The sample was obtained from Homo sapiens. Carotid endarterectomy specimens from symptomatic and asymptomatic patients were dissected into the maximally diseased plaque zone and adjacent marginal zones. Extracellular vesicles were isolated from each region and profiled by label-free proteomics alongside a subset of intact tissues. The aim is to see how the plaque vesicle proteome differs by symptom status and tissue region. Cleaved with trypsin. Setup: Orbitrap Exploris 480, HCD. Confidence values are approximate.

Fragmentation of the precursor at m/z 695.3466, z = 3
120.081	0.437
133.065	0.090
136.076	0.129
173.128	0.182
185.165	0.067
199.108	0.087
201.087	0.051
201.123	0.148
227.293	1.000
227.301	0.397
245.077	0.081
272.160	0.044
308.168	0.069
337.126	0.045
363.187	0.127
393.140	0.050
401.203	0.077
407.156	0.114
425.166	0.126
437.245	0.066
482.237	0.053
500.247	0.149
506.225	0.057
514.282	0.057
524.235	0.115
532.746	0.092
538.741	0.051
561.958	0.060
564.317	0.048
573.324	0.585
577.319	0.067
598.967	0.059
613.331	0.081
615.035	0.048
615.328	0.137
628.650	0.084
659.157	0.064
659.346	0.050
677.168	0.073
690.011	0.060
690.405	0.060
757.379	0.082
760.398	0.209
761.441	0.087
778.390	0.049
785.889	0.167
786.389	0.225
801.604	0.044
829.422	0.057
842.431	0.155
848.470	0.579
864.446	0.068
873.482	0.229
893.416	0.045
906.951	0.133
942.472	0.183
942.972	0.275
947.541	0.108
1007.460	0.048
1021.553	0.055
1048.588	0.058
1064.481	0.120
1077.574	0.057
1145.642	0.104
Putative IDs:
1. RM[+15.9949]PITYDNGFLFIHTDK (confidence 0.70)
2. RMP[+15.9949]ITYDNGFLFIHTDK (confidence 0.30)
Precursor neutral mass: 2083.018 Da
Peak labels (top candidate): 120.081 [imm(F)] | 136.076 [imm(Y)] | 308.168 [b5²⁺] | 363.187 [y3] | 393.140 [internal YDN] | 437.245 [y7²⁺] | 482.237 [y4-H2O] | 500.247 [y4] | 514.282 [b4] | 524.235 [b9-NH3²⁺] | 532.746 [b9²⁺] | 613.331 [y5] | 615.328 [b5] | 760.398 [y6] | 778.390 [b6] | 829.422 [b7-CH4SO] | 873.482 [y7] | 893.416 [b7] | 1007.460 [b8] | 1064.481 [b9] | 1077.574 [y9]